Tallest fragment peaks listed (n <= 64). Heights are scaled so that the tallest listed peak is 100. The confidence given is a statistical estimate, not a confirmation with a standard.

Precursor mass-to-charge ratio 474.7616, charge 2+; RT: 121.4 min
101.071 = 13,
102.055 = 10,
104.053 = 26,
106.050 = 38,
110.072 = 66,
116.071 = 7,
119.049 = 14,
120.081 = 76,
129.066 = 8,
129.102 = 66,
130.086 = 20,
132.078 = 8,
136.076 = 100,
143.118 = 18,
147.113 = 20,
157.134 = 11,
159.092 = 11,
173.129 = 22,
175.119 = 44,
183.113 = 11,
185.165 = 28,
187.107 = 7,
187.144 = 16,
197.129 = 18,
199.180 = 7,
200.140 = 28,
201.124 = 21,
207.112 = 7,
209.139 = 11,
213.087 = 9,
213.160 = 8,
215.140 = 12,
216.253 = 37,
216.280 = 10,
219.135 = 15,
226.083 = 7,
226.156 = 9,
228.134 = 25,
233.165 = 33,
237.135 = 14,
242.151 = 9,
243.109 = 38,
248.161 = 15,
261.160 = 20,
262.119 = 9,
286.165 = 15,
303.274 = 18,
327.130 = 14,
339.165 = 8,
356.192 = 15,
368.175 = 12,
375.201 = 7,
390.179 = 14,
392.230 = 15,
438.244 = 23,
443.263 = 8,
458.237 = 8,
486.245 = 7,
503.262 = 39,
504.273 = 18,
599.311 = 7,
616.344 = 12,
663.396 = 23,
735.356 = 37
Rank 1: LFNQINIS
Estimated probability: 99%
Also possible: nothing close
Mods: none
Calculated monoisotopic mass: 947.5076 Da
Precursor error: +1.1 ppm
Explained intensity: 24%
Backbone bonds with an ion: 6 of 7
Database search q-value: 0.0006
Taxon: Homo sapiens
Observed mass: 947.509 Da
Interpreted peaks:
101.071 = 13 Q immonium,
102.055 = 10 unknown,
104.053 = 26 unknown,
106.050 = 38 y1,
110.072 = 66 unknown,
116.071 = 7 unknown,
119.049 = 14 unknown,
120.081 = 76 F immonium,
129.066 = 8 unknown,
129.102 = 66 unknown,
130.086 = 20 unknown,
132.078 = 8 unknown,
136.076 = 100 unknown,
143.118 = 18 unknown,
147.113 = 20 unknown,
157.134 = 11 unknown,
159.092 = 11 unknown,
173.129 = 22 unknown,
175.119 = 44 unknown,
183.113 = 11 unknown,
185.165 = 28 unknown,
187.107 = 7 unknown,
187.144 = 16 unknown,
197.129 = 18 unknown,
199.180 = 7 unknown,
200.140 = 28 unknown,
201.124 = 21 y2-H2O,
207.112 = 7 unknown,
209.139 = 11 unknown,
213.087 = 9 unknown,
213.160 = 8 unknown,
215.140 = 12 unknown,
216.253 = 37 unknown,
216.280 = 10 unknown,
219.135 = 15 y2,
226.083 = 7 unknown,
226.156 = 9 unknown,
228.134 = 25 unknown,
233.165 = 33 a2,
237.135 = 14 unknown,
242.151 = 9 unknown,
243.109 = 38 unknown,
248.161 = 15 unknown,
261.160 = 20 b2,
262.119 = 9 unknown,
286.165 = 15 unknown,
303.274 = 18 unknown,
327.130 = 14 unknown,
339.165 = 8 unknown,
356.192 = 15 internal-NQI,
368.175 = 12 unknown,
375.201 = 7 b3,
390.179 = 14 internal-FNQ,
392.230 = 15 unknown,
438.244 = 23 unknown,
443.263 = 8 unknown,
458.237 = 8 unknown,
486.245 = 7 unknown,
503.262 = 39 b4,
504.273 = 18 unknown,
599.311 = 7 b5-NH3,
616.344 = 12 b5,
663.396 = 23 unknown,
735.356 = 37 unknown

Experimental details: This one is from Homo sapiens. Enzymatic digestion was performed using trypsin. The instrument in this experiment was Q Exactive HF; ions were fragmented by HCD.